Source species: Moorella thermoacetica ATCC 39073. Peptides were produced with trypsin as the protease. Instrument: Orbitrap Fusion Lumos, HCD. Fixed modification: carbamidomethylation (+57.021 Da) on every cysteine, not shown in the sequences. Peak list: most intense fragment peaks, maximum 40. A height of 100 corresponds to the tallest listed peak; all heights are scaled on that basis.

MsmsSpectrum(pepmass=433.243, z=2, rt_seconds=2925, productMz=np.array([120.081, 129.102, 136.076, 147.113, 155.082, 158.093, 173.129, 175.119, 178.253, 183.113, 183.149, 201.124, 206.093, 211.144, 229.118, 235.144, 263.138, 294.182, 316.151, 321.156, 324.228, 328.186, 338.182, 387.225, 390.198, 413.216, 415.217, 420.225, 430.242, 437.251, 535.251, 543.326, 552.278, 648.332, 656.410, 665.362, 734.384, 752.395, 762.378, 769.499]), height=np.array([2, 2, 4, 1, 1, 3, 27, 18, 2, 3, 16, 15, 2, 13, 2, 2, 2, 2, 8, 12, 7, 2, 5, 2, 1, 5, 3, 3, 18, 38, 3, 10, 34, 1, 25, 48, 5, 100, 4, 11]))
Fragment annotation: 175.12 = y1, 338.18 = y2, 437.25 = y3, 552.28 = y4, 665.36 = y5, 752.40 = y6, 201.12 = b2, 158.09 = y1-17, 321.16 = y2-17, 420.23 = y3-17, 535.25 = y4-17, 648.33 = y5-17, 734.38 = y6-18, 183.11 = b2-18, 173.13 = a2, 229.12 = internal LD, 235.14 = internal VY-28, 263.14 = internal VY, 316.15 = internal SLD, 328.19 = internal LDV, 415.22 = internal SLDV, 136.08 = immonium Y
Peptide: ISLDVYR - 0.99
Mods: none | Elemental formula: C39H64N10O12 | Theoretical neutral mass: 864.4705 Da | Cleavages seen: 6 of 6 | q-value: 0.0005 | Order taken from the database: none